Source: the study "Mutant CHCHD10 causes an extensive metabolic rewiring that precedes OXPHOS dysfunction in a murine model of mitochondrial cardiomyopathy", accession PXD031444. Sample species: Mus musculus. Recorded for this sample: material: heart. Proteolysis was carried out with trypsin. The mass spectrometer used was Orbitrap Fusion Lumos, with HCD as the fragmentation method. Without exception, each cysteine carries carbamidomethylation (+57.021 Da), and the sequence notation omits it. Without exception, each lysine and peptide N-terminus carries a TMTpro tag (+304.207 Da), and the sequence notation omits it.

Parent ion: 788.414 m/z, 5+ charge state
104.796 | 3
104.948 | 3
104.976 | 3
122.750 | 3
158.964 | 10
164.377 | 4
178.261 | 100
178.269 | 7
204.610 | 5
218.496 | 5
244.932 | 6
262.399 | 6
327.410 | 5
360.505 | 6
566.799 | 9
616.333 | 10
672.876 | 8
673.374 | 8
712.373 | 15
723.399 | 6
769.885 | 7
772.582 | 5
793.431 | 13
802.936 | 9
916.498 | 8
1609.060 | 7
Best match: REEEANVVLTGTVEEILNVDPVQHTYSCK (prob. 90%)
Modified residues: only the fixed ones; Chemical formula: C158[13C]14H279N41[15N]4O57S; Monoisotopic mass: 3937.0388 Da; Share of listed intensity explained: 31%; Source protein: Agrin (Agrn, M0QWP1); Protein positions: 41-69; Organism: Mus musculus; Order not fixed by the main ion series: R1-V7, G11-E14, E15-V19, P21-K29
Matched peaks:
- 712.373: y9++
- 769.885: y10++
- 566.799: b7++
- 616.333: b8++
- 672.876: b9++
- 723.399: b10++
- 916.498: b14++
- 793.431: b12-H2O++
- 673.374: b9++ M+1